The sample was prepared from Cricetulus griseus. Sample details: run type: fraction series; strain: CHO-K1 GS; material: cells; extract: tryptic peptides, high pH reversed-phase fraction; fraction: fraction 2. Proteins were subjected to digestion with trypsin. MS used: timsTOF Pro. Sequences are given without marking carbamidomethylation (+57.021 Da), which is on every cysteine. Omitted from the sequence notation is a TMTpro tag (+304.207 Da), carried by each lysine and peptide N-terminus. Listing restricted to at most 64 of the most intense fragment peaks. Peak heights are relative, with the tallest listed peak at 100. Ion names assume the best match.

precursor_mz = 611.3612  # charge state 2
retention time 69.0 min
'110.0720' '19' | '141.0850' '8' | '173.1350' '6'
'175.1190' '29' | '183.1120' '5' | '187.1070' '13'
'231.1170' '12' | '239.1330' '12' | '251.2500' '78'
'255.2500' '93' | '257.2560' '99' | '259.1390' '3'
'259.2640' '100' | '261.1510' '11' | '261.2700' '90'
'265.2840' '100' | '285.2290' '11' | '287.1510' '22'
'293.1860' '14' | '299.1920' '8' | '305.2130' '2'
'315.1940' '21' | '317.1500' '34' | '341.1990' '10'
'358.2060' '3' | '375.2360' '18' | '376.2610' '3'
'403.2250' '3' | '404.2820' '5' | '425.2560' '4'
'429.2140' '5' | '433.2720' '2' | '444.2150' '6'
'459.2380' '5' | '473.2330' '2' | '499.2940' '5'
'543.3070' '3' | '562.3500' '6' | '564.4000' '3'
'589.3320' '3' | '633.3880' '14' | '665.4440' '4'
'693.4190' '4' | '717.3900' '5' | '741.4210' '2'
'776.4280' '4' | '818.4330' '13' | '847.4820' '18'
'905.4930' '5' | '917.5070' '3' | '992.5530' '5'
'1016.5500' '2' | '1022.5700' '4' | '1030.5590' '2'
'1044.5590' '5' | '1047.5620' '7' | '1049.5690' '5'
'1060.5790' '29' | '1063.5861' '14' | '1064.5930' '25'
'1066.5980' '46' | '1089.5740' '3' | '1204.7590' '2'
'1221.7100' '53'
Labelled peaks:
y1 +R	175.1190
y3 +VT	375.2360
y5 +VD	589.3320
y7 +GA	717.3900
y8 +T	818.4330
b1 +V	404.2820
b3 +TG	562.3500
b4 +A	633.3880
b6 +VD	847.4820
y2-NH3	259.1390
y3-NH3	358.2060
y4-NH3	473.2330
prec	1221.7100
tag ion	305.2130
Candidate sequences: {"VTGAVDVTR": "90%"}
Error: +2.4 ppm; Bonds covered: 6 of 8; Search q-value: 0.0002; Neutral mass: 1220.708 Da; Order not shown by the fragments: V5-D6, V7-T8